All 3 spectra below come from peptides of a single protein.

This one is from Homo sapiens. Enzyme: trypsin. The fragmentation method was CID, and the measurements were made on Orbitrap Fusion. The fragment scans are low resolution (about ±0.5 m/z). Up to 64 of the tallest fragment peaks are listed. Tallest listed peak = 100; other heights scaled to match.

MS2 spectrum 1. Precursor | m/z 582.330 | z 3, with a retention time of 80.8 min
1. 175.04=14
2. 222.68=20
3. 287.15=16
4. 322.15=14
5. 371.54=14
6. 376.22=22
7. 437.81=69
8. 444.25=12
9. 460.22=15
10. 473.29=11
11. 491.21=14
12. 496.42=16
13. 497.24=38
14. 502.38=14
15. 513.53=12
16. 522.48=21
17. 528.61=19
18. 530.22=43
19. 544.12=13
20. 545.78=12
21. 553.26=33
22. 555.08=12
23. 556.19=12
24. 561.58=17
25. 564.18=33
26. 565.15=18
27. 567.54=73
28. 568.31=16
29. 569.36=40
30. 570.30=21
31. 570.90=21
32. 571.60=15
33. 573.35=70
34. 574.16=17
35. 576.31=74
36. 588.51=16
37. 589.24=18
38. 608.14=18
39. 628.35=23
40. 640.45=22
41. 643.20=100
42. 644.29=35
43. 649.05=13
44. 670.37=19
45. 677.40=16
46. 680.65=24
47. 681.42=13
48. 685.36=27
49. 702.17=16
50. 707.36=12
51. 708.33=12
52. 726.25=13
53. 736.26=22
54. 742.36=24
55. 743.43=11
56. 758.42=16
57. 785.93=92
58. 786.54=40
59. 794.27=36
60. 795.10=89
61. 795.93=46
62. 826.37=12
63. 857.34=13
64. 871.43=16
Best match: (tmt)-TAQLVEATEELRR
Conf.: 0.99
Marked peaks: 175.04 [y1], 437.81 [y7++], 444.25 [y3], 502.38 [y8++ or a3], 522.48 [b8++], 530.22 [b3], 573.35 [y4], 574.16 [y4 13C], 576.31 [parent-H2O+++], 643.20 [b4], 644.29 [b4 13C], 702.17 [y5], 742.36 [b5], 743.43 [b5 13C], 785.93 [b12++], 871.43 [b6]

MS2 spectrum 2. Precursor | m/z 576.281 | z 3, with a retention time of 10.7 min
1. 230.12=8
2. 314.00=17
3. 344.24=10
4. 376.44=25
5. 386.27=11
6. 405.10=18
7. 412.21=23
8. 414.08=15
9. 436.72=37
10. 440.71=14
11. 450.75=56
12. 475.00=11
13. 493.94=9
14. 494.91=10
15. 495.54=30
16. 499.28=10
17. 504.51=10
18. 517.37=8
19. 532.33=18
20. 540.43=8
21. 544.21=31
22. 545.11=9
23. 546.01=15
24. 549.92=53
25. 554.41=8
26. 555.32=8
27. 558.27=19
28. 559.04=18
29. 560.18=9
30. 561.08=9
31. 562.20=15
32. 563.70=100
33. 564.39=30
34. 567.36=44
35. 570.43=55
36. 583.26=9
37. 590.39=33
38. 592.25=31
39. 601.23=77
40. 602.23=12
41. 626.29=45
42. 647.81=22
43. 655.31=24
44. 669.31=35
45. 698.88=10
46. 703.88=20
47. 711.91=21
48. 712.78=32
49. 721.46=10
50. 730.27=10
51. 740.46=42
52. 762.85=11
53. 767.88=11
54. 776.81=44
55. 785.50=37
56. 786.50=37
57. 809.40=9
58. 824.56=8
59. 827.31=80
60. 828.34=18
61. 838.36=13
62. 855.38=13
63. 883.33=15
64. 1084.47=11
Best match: (tmt)-RPC(cam)PC(cam)PEGPGSQR
Conf.: 0.99
Marked peaks: 386.27 [b1], 414.08 [y8++], 450.75 [b5++], 499.28 [b6++], 544.21 [y5], 545.11 [y5 13C], 563.70 [b7++], 570.43 [parent-H2O+++], 583.26 [b8-H2O++ or y6-H2O], 592.25 [b8++], 601.23 [y6], 602.23 [y6 13C], 626.29 [b3-NH3], 669.31 [b10++], 703.88 [b11-H2O++], 712.78 [b11++], 730.27 [y7], 740.46 [b4], 767.88 [b12-H2O++], 776.81 [b12++], 827.31 [y8], 828.34 [y8 13C], 883.33 [b5-NH3], 1084.47 [y10]

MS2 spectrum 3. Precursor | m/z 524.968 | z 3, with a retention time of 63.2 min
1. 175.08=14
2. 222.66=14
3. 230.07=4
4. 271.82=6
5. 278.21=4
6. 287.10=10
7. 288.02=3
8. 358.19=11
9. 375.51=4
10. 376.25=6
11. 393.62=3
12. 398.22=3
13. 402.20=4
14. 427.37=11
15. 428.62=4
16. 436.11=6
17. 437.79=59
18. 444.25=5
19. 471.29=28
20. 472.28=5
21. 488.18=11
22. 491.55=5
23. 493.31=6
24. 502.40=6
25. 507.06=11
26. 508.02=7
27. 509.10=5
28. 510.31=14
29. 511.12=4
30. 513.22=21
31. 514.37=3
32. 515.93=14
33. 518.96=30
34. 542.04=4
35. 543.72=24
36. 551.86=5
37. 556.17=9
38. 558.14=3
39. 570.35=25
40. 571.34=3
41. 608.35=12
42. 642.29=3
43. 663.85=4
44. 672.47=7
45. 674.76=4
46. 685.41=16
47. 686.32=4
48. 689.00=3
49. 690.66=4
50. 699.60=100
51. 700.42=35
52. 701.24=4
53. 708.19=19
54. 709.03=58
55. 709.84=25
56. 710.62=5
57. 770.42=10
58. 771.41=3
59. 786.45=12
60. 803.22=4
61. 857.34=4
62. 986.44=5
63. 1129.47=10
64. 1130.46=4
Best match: (tmt)-QLVEATEELRR
Conf.: 0.99
Marked peaks: 175.08 [y1], 222.66 [y3++], 287.10 [y4++], 358.19 [b1], 402.20 [y6++], 427.37 [b6-H2O++], 437.79 [y7++], 444.25 [y3], 471.29 [b2], 472.28 [b2 13C], 502.40 [y8++], 518.96 [parent-H2O+++], 551.86 [y9++], 556.17 [b8-H2O++ or y4-NH3], 570.35 [b3], 571.34 [b3 13C], 608.35 [y10++], 699.60 [b10++], 770.42 [b5], 771.41 [b5 13C], 986.44 [y8-NH3], 1129.47 [b8], 1130.46 [b8 13C]

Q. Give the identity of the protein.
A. Laminin subunit beta-2 (LAMB2, P55268).